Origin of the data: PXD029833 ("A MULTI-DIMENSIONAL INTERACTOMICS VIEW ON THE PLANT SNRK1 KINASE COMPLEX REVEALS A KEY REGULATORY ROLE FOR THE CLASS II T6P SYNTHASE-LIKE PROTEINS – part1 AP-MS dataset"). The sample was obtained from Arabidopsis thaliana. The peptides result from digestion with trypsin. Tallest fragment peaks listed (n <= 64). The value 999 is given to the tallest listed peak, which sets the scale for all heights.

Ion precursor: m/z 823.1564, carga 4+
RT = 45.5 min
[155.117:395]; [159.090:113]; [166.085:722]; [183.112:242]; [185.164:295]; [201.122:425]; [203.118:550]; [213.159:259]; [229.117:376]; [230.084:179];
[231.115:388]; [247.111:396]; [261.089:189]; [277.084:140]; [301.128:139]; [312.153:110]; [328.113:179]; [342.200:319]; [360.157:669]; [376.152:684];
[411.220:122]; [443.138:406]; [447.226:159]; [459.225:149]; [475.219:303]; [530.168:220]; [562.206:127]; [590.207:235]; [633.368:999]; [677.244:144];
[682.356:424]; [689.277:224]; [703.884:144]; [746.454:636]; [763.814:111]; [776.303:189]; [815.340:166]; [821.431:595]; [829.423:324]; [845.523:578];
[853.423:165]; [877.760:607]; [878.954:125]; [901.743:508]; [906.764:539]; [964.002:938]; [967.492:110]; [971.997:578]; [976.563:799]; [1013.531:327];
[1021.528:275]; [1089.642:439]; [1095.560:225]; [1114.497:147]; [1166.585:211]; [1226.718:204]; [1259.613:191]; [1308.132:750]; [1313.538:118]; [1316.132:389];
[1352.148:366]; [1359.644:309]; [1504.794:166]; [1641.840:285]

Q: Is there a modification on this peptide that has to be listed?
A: Yes, modified as follows: oxidation on M2.

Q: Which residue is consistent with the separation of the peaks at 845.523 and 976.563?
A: Subtraction gives 131.040, which matches the residue mass of methionine (M) (131.040).

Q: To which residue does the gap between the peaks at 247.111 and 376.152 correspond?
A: It works out to 129.041, which fits glutamate (E) (residue mass 129.043).

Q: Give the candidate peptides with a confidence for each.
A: {"VM(+15.99)EVISPDDDFVWVHDYHLMVLPTFLR": "very strong"}

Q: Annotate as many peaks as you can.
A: 159.090 [immonium W], 183.112 [b(2)-CH4SO], 247.111 [b(2)], 312.153 [b(3)-CH4SO], 328.113 [int(PDD)], 342.200 [int(EVI)], 376.152 [b(3)], 411.220 [b(4)-CH4SO], 443.138 [int(PDDD)], 447.226 [a(4)], 475.219 [b(4)], 590.207 [int(PDDDF)], 633.368 [y(5)], 689.277 [int(PDDDFV)], 746.454 [y(6)], 821.431 [y(13)^2], 845.523 [y(7)], 964.002 [y(15)^2], 976.563 [y(8)], 1013.531 [y(16)^2], 1089.642 [y(9)], 1226.718 [y(10)], 1259.613 [y(20)^2], 1308.132 [y(21)^2], 1504.794 [y(12)], 1641.840 [y(13)]

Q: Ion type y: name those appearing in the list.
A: y5, y6, y7, y8, y9, y10, y12, y13, y15, y16, y20 and y21.